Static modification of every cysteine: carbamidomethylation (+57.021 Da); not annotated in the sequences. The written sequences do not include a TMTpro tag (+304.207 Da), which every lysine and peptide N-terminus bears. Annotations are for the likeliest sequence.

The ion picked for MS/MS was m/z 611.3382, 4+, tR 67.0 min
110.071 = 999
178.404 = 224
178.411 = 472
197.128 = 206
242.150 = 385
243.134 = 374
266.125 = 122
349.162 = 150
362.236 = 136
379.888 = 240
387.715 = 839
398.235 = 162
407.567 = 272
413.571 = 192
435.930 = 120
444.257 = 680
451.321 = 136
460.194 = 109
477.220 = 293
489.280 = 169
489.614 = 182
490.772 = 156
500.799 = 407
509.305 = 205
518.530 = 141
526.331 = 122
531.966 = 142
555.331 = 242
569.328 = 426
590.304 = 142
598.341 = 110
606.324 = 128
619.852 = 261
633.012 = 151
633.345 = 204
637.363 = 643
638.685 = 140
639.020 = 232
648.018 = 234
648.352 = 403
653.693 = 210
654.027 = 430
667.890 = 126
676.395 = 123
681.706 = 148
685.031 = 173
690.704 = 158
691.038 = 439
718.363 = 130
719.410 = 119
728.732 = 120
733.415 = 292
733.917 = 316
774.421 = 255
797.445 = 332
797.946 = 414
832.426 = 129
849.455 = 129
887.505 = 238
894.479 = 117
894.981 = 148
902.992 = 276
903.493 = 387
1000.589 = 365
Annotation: [(849.455, "y(7)"), (903.493, "y(15)(2+)"), (362.236, "b(1)"), (509.305, "b(2)"), (637.363, "b(3)"), (774.421, "b(4)"), (387.715, "b(4)(2+)"), (887.505, "b(5)"), (444.257, "b(5)(2+)"), (1000.589, "b(6)"), (500.799, "b(6)(2+)"), (569.328, "b(7)(2+)"), (379.888, "b(7)(3+)"), (619.852, "b(8)(2+)"), (413.571, "b(8)(3+)"), (676.395, "b(9)(2+)"), (733.415, "b(10)(2+)"), (489.280, "b(10)(3+)"), (797.445, "b(11)(2+)"), (531.966, "b(11)(3+)"), (902.992, "b(13)(2+)"), (648.018, "b(14)(3+)"), (690.704, "b(15)(3+)"), (242.150, "y(2)-18"), (243.134, "y(2)-17"), (832.426, "y(7)-17"), (894.981, "y(15)-17(2+)"), (894.479, "b(13)-17(2+)"), (266.125, "internal-QH"), (349.162, "internal-PNH"), (477.220, "internal-QPNH"), (590.304, "internal-PNHQL"), (718.363, "internal-PNHQLQ"), (110.071, "imm(H)"), (489.614, "b(10)(3+) iso1"), (648.352, "b(14)(3+) iso1"), (733.917, "b(10)(2+) iso1"), (797.946, "b(11)(2+) iso1")]
Plausible peptides:
- GFQHLLHTLNQPNHQLQL, secure
PTMs: only the fixed ones
Calculated monoisotopic mass: 2441.3253 Da
Intensity explained: 69%
Cleavages seen: 14 of 17
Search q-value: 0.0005
Protein match: Alpha-1-antiproteinase (SERPINA1, P34955)
Location: 117-134
Observed mass: 2441.324 Da
Specificity: one end was not made by the enzyme

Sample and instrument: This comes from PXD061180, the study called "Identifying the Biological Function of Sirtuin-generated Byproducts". The sample analysed here came from Homo sapiens. Sample conditions: strain: HCT116; material: cell lysate; extract: soluble fraction after 48-58 °C heat gradient; multiplexed treatments: water control, O-acetyl-ADP-ribose, ADP-ribose, nicotinamide, NAD, AMP (1 mM each). enzyme=trypsin. Fragment spectra were generated by HCD and measured on Orbitrap Fusion Lumos.